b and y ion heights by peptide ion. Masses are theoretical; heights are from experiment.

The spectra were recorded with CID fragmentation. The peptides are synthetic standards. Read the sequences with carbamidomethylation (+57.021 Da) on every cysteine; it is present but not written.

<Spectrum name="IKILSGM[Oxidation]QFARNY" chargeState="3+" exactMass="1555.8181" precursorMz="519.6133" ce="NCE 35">
<mz>182.081 234.681 242.186 278.197 296.124 306.708 335.669 355.270 380.225 399.698 444.255 452.225 468.354 473.216 501.727 523.262 545.243 553.307 555.386 601.785 612.408 631.358 658.327 670.331 688.379 722.374 759.443 798.389 887.502</mz>
<intensity>0.020 0.020 0.050 0.030 0.020 0.020 0.030 0.040 0.020 0.020 0.070 0.090 0.190 0.040 1.000 0.020 0.220 0.020 0.070 0.040 0.040 0.070 0.230 0.230 0.200 0.040 0.040 0.060 0.020</intensity>
<label>"y1" "b4 2+" "b2" "b5 2+" "y2" "b6 2+" "y5 2+" "b3" "b7 2+" "y6 2+" "b8 2+" "y3" "b4" "y7 2+" "y8 2+" "y4" "y9 2+" "b10 2+" "b5" "y10 2+" "b6" "b11 2+" "y11 2+" "y5" "b12 2+" "y12 2+" "b7" "y6" "b8"</label>
</Spectrum>

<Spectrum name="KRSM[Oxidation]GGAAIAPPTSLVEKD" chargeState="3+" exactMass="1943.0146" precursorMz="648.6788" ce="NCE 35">
<mz>262.140 285.203 352.679 388.198 391.182 444.740 480.258 490.251 493.264 519.271 528.782 576.292 577.311 585.324 603.335 620.843 627.835 633.314 671.351 690.367 704.351 713.383 727.893 775.388 777.427 791.415 841.948 888.472 905.996 908.467 959.509 985.520 1056.557 1169.641</mz>
<intensity>0.030 0.010 0.030 0.180 0.070 0.380 0.630 0.030 0.920 0.030 0.190 0.020 0.030 0.020 0.090 0.090 0.110 0.040 0.010 0.020 0.060 0.010 0.060 0.120 0.140 0.040 0.270 0.320 0.030 0.070 0.430 1.000 0.210 0.040</intensity>
<label>"y2" "b2" "b7 2+" "b8 2+" "y3" "b9 2+" "b10 2+" "y4" "y9 2+" "b4" "y10 2+" "b5" "b12 2+" "y11 2+" "y5" "y12 2+" "b13 2+" "b6" "b14 2+" "y6" "b7" "y15 2+" "b15 2+" "b8" "b16 2+" "y7" "b17 2+" "b9" "b18 2+" "y18 2+" "b10" "y9" "y10" "y11"</label>
</Spectrum>

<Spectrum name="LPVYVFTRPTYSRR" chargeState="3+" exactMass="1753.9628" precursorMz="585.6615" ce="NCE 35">
<mz>175.119 211.144 310.213 390.212 468.262 473.276 488.784 518.786 572.344 592.320 641.854 669.366 723.386 772.920 779.416 790.933 821.447</mz>
<intensity>0.035 0.053 0.053 0.035 0.035 0.053 0.070 0.123 0.053 0.158 0.474 0.035 1.000 0.790 0.053 0.140 0.211</intensity>
<label>"y1" "b2" "b3" "y6 2+" "y7 2+" "b4" "b8 2+" "y8 2+" "b5" "y9 2+" "y10 2+" "b11 2+" "y11 2+" "y12 2+" "y6" "b13 2+" "y13 2+"</label>
</Spectrum>

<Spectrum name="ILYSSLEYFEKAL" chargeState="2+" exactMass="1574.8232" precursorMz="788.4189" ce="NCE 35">
<mz>227.175 331.234 390.239 460.277 477.271 564.303 607.345 675.335 677.387 687.353 722.872 731.877 770.408 806.429 899.451 969.493 1012.535 1099.567 1116.561 1186.599 1245.604 1349.662 1373.699 1444.736</mz>
<intensity>0.010 0.070 0.050 0.050 0.030 0.020 0.110 0.150 0.090 0.510 1.000 0.030 0.210 0.180 0.110 0.160 0.060 0.060 0.110 0.090 0.400 0.140 0.230 0.100</intensity>
<label>"b2" "y3" "b3" "y4" "b4" "b5" "y5" "y11 2+" "b6" "b11 2+" "b12 2+" "y12 2+" "y6" "b7" "y7" "b8" "y8" "y9" "b9" "y10" "b10" "y11" "b11" "b12"</label>
</Spectrum>

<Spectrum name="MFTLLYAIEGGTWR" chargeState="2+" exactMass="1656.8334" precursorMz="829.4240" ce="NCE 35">
<mz>279.116 361.198 380.164 462.246 493.248 519.267 576.289 583.304 606.332 639.846 690.370 705.331 763.904 769.395 818.416 840.432 889.453 953.516 1052.516 1082.559 1139.581 1165.600 1196.602 1278.684 1297.650 1379.732 1483.729</mz>
<intensity>0.020 0.170 0.030 0.160 0.020 0.280 1.000 0.010 0.180 0.020 0.030 0.570 0.020 0.240 0.320 0.120 0.460 0.320 0.700 0.620 0.220 0.170 0.140 0.050 0.140 0.040 0.040</intensity>
<label>"b2" "y2" "b3" "y3" "b4" "y4" "y5" "y10 2+" "b5" "y11 2+" "y12 2+" "y6" "y13 2+" "b6" "y7" "b7" "y8" "b8" "y9" "b9" "b10" "y10" "b11" "y11" "b12" "y12" "b13"</label>
</Spectrum>

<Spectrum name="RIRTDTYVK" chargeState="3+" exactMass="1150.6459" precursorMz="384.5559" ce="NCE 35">
<mz>147.113 213.650 246.181 313.163 321.688 363.687 372.212 409.245 453.743 503.277 510.292</mz>
<intensity>0.100 0.010 0.020 0.010 0.240 0.030 0.070 0.010 0.390 1.000 0.070</intensity>
<label>"y1" "b3 2+" "y2" "y5 2+" "b5 2+" "y6 2+" "b6 2+" "y3" "b7 2+" "b8 2+" "y4"</label>
</Spectrum>

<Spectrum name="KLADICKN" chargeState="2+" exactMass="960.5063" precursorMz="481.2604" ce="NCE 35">
<mz>242.186 261.156 271.171 313.223 351.186 360.671 415.234 417.213 421.186 428.250 534.270 541.334 649.297 701.365 720.334 829.460 833.419</mz>
<intensity>0.183 0.183 0.100 0.150 0.050 0.033 0.417 0.067 0.383 0.733 0.767 0.367 0.267 0.950 1.000 0.717 0.883</intensity>
<label>"b2" "y2" "b5 2+" "b3" "b6 2+" "y6 2+" "b7 2+" "y7 2+" "y3" "b4" "y4" "b5" "y5" "b6" "y6" "b7" "y7"</label>
</Spectrum>

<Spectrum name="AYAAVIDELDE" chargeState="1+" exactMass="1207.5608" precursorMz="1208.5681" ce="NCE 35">
<mz>377.182 476.250 505.214 589.334 620.241 704.361 733.325 832.393 833.404 903.431 946.488 974.468 1061.515 1137.531</mz>
<intensity>0.020 0.140 0.010 0.210 0.030 0.120 0.150 0.080 0.630 0.070 1.000 0.060 0.610 0.010</intensity>
<label>"b4" "b5" "y4" "b6" "y5" "b7" "y6" "y7" "b8" "y8" "b9" "y9" "b10" "y10"</label>
</Spectrum>

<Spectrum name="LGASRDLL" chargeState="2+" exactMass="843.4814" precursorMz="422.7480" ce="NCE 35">
<mz>132.102 171.113 242.150 243.145 245.186 300.659 329.182 337.695 357.201 360.213 366.206 485.283 516.314 600.310 603.346 674.383 713.394 731.405</mz>
<intensity>0.152 0.435 0.141 0.326 0.087 0.054 0.054 0.196 0.489 0.022 0.076 0.098 0.141 0.250 0.543 0.913 0.880 1.000</intensity>
<label>"y1" "b2" "b3" "b5 2+" "y2" "b6 2+" "b4" "y6 2+" "b7 2+" "y3" "y7 2+" "b5" "y4" "b6" "y5" "y6" "b7" "y7"</label>
</Spectrum>

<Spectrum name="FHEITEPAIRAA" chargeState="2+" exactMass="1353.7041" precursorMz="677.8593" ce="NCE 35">
<mz>285.135 317.193 379.179 414.177 414.732 427.706 430.277 463.224 501.314 519.766 527.261 597.817 598.367 604.325 628.309 633.336 727.410 757.352 828.457 854.404 925.441 941.541 1038.526 1070.584</mz>
<intensity>0.600 0.090 0.010 0.510 0.110 0.010 0.030 0.010 0.030 0.010 0.290 0.090 0.920 0.370 0.140 0.200 0.260 0.440 0.780 0.020 0.030 0.570 0.120 1.000</intensity>
<label>"b2" "y3" "b6 2+" "b3" "y8 2+" "b7 2+" "y4" "b8 2+" "y5" "b9 2+" "b4" "b10 2+" "y6" "y11 2+" "b5" "b11 2+" "y7" "b6" "y8" "b7" "b8" "y9" "b9" "y10"</label>
</Spectrum>

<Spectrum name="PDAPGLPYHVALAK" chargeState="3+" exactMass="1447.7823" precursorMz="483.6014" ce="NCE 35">
<mz>147.113 213.087 218.150 284.124 319.703 331.234 381.177 402.271 438.198 449.761 474.732 501.340 506.303 524.267 534.814 551.282 559.785 583.340 616.327 618.859 638.398 648.335 651.846 676.372 801.462 811.398 898.515 948.457 1068.620</mz>
<intensity>0.010 0.240 0.020 0.200 0.080 0.020 0.020 0.070 0.050 0.520 0.120 0.100 0.030 0.050 0.070 0.150 0.050 1.000 0.060 0.590 0.140 0.010 0.050 0.240 0.050 0.030 0.240 0.020 0.010</intensity>
<label>"y1" "b2" "y2" "b3" "y6 2+" "y3" "b4" "y4" "b5" "y8 2+" "b9 2+" "y5" "y9 2+" "b10 2+" "y10 2+" "b6" "b11 2+" "y11 2+" "b12 2+" "y12 2+" "y6" "b7" "b13 2+" "y13 2+" "y7" "b8" "y8" "b9" "y10"</label>
</Spectrum>

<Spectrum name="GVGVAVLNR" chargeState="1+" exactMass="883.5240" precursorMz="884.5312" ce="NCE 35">
<mz>289.162 313.187 384.224 402.246 483.293 501.314 572.352 596.377 671.420 710.420 728.441 827.510</mz>
<intensity>0.110 0.210 1.000 0.380 0.890 0.480 0.510 0.550 0.540 0.450 0.740 0.330</intensity>
<label>"y2" "b4" "b5" "y3" "b6" "y4" "y5" "b7" "y6" "b8" "y7" "y8"</label>
</Spectrum>